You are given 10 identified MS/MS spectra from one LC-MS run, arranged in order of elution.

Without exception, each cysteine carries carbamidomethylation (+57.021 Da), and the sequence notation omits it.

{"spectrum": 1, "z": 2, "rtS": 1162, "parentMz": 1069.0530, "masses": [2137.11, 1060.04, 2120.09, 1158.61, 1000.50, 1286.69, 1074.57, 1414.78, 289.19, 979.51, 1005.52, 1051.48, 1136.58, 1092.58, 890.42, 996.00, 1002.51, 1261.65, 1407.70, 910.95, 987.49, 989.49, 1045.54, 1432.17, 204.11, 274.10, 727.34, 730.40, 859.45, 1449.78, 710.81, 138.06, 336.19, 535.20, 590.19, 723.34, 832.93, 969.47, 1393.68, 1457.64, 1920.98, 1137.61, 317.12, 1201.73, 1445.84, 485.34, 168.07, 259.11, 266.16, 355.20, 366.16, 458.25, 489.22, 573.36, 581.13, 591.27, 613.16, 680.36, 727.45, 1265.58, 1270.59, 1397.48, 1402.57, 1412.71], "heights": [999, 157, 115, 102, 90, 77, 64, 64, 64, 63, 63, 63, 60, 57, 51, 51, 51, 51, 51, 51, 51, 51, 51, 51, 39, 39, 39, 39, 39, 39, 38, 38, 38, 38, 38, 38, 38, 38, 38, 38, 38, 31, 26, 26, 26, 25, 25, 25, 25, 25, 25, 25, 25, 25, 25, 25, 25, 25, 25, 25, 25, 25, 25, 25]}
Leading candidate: EAKEQHQKLWEEQLAAAK 0.90
PTMs: none; Monoisotopic mass: 2136.0964 Da; Error: -2.3 ppm; Backbone bonds with an ion: 8 of 17; From protein: Glucosidase 2 subunit beta (PRKCSH, P14314); Organism: Homo sapiens; Precursor neutral mass: 2136.091 Da
Peak annotations:
289.19: y3
730.40: y7
859.45: y8
1045.54: y9
1158.61: y10
1286.69: y11
1414.78: y12
723.34: b6
979.51: b8
1092.58: b9
1407.70: b11
996.00: b17^2
1074.57: b9-18
1261.65: b10-17
987.49: b17-17^2
1060.04: parent-18^2
2137.11: parent

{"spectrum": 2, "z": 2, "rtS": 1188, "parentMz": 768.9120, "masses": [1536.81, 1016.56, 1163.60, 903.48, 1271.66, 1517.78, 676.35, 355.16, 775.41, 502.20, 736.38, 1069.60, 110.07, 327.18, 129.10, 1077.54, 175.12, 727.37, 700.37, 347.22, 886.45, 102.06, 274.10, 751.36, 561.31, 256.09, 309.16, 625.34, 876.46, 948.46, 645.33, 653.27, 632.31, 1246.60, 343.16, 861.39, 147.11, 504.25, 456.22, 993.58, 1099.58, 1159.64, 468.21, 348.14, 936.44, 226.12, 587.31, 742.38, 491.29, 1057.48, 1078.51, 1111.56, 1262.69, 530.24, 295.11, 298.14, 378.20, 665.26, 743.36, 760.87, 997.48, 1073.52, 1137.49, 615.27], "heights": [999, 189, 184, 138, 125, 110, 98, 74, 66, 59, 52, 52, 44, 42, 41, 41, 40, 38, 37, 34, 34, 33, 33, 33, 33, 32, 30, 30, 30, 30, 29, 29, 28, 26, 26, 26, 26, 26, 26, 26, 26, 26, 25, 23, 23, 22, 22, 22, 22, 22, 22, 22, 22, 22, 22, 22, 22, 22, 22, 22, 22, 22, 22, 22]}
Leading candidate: HKSDFGKFVLSSGK 0.90
PTMs: none; Monoisotopic mass: 1535.8096 Da; Error: -0.1 ppm; Backbone bonds with an ion: 6 of 13; From protein: Calreticulin (CALR, P27797); Organism: Homo sapiens; Precursor neutral mass: 1535.809 Da
Peak annotations:
147.11: y1
378.20: y4
491.29: y5
1069.60: y10
1271.66: y12
700.37: y13^2
468.21: b4
1159.64: b10
129.10: y1-18
1536.81: parent
110.07: immonium H

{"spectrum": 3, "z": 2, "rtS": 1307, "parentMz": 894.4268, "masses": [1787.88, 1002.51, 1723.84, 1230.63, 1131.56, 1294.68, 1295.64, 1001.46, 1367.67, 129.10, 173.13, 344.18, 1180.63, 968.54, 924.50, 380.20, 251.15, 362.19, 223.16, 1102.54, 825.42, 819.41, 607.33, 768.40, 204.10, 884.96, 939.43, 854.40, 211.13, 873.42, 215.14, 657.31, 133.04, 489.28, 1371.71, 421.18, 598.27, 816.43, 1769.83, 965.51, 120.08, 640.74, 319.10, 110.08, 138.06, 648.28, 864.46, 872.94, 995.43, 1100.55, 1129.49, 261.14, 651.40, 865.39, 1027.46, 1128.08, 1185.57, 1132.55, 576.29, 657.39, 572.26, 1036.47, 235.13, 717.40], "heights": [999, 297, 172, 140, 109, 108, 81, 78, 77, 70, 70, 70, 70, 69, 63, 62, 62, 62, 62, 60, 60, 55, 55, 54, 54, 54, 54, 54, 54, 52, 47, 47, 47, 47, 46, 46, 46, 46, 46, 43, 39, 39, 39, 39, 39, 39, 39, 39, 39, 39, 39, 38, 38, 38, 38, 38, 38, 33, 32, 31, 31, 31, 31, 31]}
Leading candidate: GVM(ox)LWGWREHVCNK 0.90
PTMs: oxidation on M3; Monoisotopic mass: 1786.8396 Da; Error: -0.3 ppm; Backbone bonds with an ion: 4 of 13; From protein: Mucin-2 (MUC2, Q02817); Organism: Homo sapiens; Precursor neutral mass: 1786.839 Da
Peak annotations:
421.18: y3
657.31: y5
1185.57: y9
1002.51: b8
1131.56: b9
1367.67: b11
129.10: a2
133.04: immonium C(cam)

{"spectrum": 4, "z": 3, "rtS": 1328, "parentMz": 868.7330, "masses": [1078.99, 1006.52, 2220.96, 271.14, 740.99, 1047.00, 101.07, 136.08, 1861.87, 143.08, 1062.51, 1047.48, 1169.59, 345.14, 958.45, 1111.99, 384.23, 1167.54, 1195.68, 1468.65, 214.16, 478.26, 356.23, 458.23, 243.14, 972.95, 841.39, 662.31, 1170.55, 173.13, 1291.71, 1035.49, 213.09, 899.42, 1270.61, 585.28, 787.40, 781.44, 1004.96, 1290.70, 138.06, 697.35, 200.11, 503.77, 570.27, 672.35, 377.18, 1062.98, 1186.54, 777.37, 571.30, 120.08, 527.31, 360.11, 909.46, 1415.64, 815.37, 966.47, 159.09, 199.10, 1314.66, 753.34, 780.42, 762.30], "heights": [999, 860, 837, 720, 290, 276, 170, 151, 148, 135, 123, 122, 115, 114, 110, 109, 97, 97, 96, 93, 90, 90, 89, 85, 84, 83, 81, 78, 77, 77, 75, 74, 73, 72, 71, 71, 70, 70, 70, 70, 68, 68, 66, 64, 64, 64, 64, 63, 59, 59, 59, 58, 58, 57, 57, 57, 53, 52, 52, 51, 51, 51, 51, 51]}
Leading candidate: AAQLPDM(ox)PLEELGQQVDCDRM(ox)R 0.90
PTMs: oxidation on M7 and oxidation on M21; Monoisotopic mass: 2603.1778 Da; Error: -0.2 ppm; Backbone bonds with an ion: 6 of 21; From protein: Mucin-5B (MUC5B, Q9HC84); Organism: Homo sapiens; Precursor neutral mass: 2603.177 Da
Peak annotations:
478.26: y3
1861.87: y15
1004.96: y16^2
2220.96: y18
1167.54: y19^2
143.08: b2
271.14: b3
384.23: b4
753.34: y12-17^2
972.95: y16-64^2
243.14: a3
570.27: internal PDM(ox)PL
101.07: immonium Q

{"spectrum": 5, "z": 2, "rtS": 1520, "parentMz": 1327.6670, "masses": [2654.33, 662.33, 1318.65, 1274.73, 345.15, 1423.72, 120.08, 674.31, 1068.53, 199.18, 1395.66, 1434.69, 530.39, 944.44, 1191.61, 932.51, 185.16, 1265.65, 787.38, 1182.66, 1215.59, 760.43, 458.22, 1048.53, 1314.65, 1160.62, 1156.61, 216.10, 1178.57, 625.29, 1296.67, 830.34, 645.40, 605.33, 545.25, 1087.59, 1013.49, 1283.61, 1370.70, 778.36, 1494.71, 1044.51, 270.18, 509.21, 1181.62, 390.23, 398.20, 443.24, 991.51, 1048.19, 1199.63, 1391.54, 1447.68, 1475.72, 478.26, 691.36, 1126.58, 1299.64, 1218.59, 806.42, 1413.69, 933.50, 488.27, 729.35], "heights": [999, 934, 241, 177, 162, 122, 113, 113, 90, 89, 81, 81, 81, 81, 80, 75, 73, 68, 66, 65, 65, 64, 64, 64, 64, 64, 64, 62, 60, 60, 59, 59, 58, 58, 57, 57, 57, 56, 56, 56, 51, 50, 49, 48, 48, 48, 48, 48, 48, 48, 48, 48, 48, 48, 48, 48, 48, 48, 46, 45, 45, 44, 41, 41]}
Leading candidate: NTEISFILGQEFDEVTADDRKVK 0.90
PTMs: none; Monoisotopic mass: 2653.3235 Da; Error: -1.5 ppm; Backbone bonds with an ion: 8 of 22; From protein: Fatty acid-binding protein, adipocyte (FABP4, P15090); Organism: Homo sapiens; Precursor neutral mass: 2653.319 Da
Peak annotations:
530.39: y4
645.40: y5
760.43: y6
932.51: y8
1160.62: y10
216.10: b2
458.22: b4
545.25: b5
1494.71: b13
674.31: b6-18
1215.59: b11-17
1318.65: parent-18^2
2654.33: parent
120.08: immonium F

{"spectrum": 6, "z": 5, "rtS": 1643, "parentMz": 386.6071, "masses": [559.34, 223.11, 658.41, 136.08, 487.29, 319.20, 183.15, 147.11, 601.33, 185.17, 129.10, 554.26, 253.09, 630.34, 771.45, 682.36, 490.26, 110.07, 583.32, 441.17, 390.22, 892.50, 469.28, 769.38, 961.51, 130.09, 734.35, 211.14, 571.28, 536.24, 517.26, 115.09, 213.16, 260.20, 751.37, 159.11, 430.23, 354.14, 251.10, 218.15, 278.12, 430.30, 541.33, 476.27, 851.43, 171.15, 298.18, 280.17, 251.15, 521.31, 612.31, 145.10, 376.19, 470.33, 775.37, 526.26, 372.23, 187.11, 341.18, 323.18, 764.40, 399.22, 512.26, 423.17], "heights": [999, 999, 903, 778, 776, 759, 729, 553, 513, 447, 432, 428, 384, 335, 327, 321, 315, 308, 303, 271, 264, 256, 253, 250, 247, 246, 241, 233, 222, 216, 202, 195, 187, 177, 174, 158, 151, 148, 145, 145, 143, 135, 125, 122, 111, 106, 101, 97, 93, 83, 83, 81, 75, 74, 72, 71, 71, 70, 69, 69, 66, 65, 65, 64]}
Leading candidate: HDTSLKPISVSYNPATAK 0.99
PTMs: none; Monoisotopic mass: 1928.0003 Da; Error: -0.6 ppm; Backbone bonds with an ion: 14 of 17; From protein: Carbonic anhydrase 1 (CA1, P00915); Organism: Homo sapiens; Precursor neutral mass: 1927.999 Da
Peak annotations:
147.11: y1
218.15: y2
319.20: y3
487.29: y5
601.33: y6
764.40: y7
851.43: y8
253.09: b2
354.14: b3
441.17: b4
554.26: b5
682.36: b6
892.50: b8
490.26: b9^2
583.32: b11^2
571.28: b16^3
129.10: y1-18
130.09: y1-17
372.23: y4-18
187.11: y4-17^2
469.28: y5-18
423.17: b4-18
536.24: b5-18
961.51: b9-18
526.26: a5
183.15: internal PI-28
211.14: internal PI
223.11: internal SY-28
251.10: internal SY
280.17: internal PIS-18
298.18: internal PIS
341.18: internal PATA
110.07: immonium H
136.08: immonium Y

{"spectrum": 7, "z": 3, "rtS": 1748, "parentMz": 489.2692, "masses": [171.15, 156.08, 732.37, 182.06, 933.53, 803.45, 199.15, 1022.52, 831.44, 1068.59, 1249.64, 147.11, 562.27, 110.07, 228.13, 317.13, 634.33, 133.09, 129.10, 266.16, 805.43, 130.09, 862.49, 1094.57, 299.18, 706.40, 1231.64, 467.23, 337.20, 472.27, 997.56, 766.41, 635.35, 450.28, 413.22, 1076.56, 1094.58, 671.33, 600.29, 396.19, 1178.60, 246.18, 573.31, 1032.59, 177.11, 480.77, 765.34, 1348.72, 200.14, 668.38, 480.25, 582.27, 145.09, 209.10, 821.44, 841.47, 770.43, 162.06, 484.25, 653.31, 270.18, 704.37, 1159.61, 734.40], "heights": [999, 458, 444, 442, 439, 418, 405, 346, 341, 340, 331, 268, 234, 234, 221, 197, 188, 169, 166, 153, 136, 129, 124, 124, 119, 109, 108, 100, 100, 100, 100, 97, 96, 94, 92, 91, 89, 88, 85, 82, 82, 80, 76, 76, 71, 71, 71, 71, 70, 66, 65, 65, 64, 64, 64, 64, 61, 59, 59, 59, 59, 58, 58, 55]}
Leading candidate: VVAREYAVRQM(ox)K 0.90
PTMs: oxidation on M11; Monoisotopic mass: 1464.7871 Da; Error: -0.9 ppm; Backbone bonds with an ion: 3 of 11; Precursor neutral mass: 1464.786 Da
Peak annotations:
147.11: y1
634.33: y10^2
199.15: b2
270.18: b3
129.10: y1-18
130.09: y1-17
1022.52: y8-18
1178.60: y9-18
1249.64: y10-18
1348.72: y11-18
171.15: a2

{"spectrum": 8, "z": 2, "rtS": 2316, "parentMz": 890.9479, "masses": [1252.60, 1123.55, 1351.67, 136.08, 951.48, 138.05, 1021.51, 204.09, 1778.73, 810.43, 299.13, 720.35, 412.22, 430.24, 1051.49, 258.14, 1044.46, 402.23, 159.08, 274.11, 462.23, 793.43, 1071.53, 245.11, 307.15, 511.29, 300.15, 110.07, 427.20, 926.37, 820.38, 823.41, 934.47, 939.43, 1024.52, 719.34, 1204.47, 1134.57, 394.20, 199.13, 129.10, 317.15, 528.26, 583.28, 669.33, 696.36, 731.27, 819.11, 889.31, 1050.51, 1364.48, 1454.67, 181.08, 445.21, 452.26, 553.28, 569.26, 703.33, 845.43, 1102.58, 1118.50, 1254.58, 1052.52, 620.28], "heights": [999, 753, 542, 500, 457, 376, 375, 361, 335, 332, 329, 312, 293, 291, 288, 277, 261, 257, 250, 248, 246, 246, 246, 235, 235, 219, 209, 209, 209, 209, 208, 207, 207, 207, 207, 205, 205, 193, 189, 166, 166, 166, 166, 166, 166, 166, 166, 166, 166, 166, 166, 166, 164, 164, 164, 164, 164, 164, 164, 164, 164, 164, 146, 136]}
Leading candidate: TASGLVEATGAGFANTWK 0.90
PTMs: none; Monoisotopic mass: 1779.8792 Da; Error: +1.2 ppm; Backbone bonds with an ion: 7 of 17; From protein: Mucin-2 (MUC2, Q02817); Organism: Homo sapiens; Precursor neutral mass: 1779.881 Da
Peak annotations:
823.41: y7
951.48: y9
1052.52: y10
1123.55: y11
1252.60: y12
1351.67: y13
317.15: b4
430.24: b5
129.10: y1-18
553.28: y11-18^2
299.13: b4-18
412.22: b5-18
511.29: b6-18

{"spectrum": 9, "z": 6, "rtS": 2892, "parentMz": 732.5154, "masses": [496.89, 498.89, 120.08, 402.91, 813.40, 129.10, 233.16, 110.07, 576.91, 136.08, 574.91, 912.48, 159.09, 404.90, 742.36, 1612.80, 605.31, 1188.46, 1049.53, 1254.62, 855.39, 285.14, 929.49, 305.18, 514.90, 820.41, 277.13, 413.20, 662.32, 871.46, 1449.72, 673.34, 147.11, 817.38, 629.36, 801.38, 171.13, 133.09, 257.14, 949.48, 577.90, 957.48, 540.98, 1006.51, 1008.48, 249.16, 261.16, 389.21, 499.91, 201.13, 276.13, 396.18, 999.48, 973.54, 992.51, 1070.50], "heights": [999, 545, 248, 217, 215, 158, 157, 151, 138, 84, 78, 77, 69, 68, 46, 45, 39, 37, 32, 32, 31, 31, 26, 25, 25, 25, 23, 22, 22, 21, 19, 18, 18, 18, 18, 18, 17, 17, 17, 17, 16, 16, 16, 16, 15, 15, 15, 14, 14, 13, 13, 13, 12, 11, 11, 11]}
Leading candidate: LFQFHFHWGSTNEHGSEHTVDGVKYSAELHVAHWNSAK 0.90
PTMs: none; Monoisotopic mass: 4389.0529 Da; Error: -0.9 ppm; Backbone bonds with an ion: 15 of 37; From protein: Carbonic anhydrase 1 (CA1, P00915); Organism: Homo sapiens; Precursor neutral mass: 4389.049 Da
Peak annotations:
147.11: y1
305.18: y3
605.31: y5
742.36: y6
813.40: y7
912.48: y8
1049.53: y9
1449.72: y13
1612.80: y14
1006.51: y18^2
261.16: b2
389.21: b3
673.34: b5
820.41: b6
957.48: b7
129.10: y1-18
201.13: y2-17
233.16: a2
110.07: immonium H
120.08: immonium F
136.08: immonium Y
159.09: immonium W

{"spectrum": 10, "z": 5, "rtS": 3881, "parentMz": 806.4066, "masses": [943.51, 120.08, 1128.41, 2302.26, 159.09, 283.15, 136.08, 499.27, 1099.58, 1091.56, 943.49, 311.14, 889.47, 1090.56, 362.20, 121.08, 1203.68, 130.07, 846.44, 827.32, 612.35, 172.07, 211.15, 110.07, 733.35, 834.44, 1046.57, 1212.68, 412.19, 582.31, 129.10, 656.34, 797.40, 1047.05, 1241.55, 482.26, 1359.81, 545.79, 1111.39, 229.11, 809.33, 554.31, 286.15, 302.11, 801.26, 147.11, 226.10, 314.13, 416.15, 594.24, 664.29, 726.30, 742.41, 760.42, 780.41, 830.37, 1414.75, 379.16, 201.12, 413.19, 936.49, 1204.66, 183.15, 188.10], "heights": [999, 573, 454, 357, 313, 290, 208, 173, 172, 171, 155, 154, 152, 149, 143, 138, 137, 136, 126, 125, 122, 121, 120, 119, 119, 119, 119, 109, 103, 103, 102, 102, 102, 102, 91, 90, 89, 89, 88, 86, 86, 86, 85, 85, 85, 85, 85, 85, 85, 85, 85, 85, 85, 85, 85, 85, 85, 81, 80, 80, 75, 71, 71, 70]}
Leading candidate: FYTEDGNWDLVGNNTPIFFIRDPILFPSFIHSQK 0.90
PTMs: none; Monoisotopic mass: 4026.9945 Da; Error: +0.5 ppm; Backbone bonds with an ion: 13 of 33; From protein: Catalase (CAT, P04040); Organism: Homo sapiens; Precursor neutral mass: 4026.997 Da
Peak annotations:
362.20: y3
499.27: y4
612.35: y5
846.44: y7
943.49: y8
1090.56: y9
545.79: y9^2
1203.68: y10
1046.57: y17^2
2302.26: y19
311.14: b2
412.19: b3
827.32: b7
1128.41: b9
834.44: y14-17^2
1111.39: b9-17
283.15: a2
172.07: internal GN
110.07: immonium H
120.08: immonium F
136.08: immonium Y
159.09: immonium W

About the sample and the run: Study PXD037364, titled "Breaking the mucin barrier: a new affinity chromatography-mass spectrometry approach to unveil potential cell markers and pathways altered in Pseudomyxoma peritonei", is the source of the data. Species in the dataset: Homo sapiens and Trypanosoma cruzi cruzi. The study develops an affinity chromatography protocol to deplete glycoproteins, albumin and immunoglobulins from mucinous pseudomyxoma peritonei tumours so that their proteome can be measured. Soft and hard mucin samples from low- and high-grade tumours were compared with control appendix and normal colon tissue by SWATH label-free quantification. The digesting enzyme was trypsin. Note that the instrument was TripleTOF 6600.